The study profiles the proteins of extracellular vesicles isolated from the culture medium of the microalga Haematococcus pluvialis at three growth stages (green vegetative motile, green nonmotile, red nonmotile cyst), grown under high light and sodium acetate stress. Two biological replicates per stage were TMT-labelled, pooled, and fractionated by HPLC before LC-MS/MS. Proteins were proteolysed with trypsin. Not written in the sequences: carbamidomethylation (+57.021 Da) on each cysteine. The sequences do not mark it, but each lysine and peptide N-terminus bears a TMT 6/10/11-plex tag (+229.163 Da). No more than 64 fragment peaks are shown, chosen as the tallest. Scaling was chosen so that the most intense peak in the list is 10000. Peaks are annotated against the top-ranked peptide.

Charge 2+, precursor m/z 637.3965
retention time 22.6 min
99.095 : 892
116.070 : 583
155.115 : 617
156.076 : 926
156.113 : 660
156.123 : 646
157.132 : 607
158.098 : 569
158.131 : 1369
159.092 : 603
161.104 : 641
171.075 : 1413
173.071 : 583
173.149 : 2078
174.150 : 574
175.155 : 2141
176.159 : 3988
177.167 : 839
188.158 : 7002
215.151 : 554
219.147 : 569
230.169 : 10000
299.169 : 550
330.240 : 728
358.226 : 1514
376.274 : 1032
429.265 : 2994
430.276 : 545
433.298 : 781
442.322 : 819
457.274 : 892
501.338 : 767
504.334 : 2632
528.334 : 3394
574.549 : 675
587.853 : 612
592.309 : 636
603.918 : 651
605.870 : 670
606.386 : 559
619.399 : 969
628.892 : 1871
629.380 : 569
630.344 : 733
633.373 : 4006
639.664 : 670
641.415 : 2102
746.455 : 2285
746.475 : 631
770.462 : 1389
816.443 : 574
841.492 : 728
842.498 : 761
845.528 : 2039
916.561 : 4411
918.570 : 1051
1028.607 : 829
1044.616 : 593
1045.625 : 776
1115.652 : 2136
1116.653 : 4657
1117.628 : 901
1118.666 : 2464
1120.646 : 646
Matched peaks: 230.169 = cleaved tag | 358.226 = b1 | 376.274 = y1 | 429.265 = b2 | 433.298 = y2 | 504.334 = y3 | 528.334 = b3 | 628.892 = parent-NH3++ | 633.373 = y4 | 641.415 = b4 | 746.455 = y5 | 770.462 = b5 | 841.492 = b6 | 842.498 = b6 M+1 | 845.528 = y6 | 916.561 = y7
Possible sequences: {"QAVIEAGK": "high"}
Theoretical neutral mass: 1272.7807 Da | Explained intensity: 44% | Backbone bonds with an ion: 7 of 7 | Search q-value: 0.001 | Neutral mass: 1272.778 Da | Order taken from the database: none